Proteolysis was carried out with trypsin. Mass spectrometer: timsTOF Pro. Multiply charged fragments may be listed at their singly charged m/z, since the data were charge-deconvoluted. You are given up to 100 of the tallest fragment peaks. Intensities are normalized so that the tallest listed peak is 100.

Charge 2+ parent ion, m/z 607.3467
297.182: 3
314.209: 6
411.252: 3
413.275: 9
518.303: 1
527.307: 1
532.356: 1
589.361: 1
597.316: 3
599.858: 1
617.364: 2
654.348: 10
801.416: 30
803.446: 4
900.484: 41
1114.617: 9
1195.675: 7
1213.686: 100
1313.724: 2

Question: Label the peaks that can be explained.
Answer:
411.252 → y3
654.348 → y5
801.416 → y6
900.484 → y7
1114.617 → y8
314.209 → b2
413.275 → b3
617.364 → b5
803.446 → b6
297.182 → b2-NH3
1213.686 → precursor

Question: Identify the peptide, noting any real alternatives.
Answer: {"VK(hib)VFGWVHR": "90%"}

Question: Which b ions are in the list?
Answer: b2, b3, b5 and b6.

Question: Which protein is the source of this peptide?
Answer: Asparagine--tRNA ligase, cytoplasmic (Nars1, Q8BP47), residues 139 to 147.

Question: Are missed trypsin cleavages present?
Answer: No site was missed.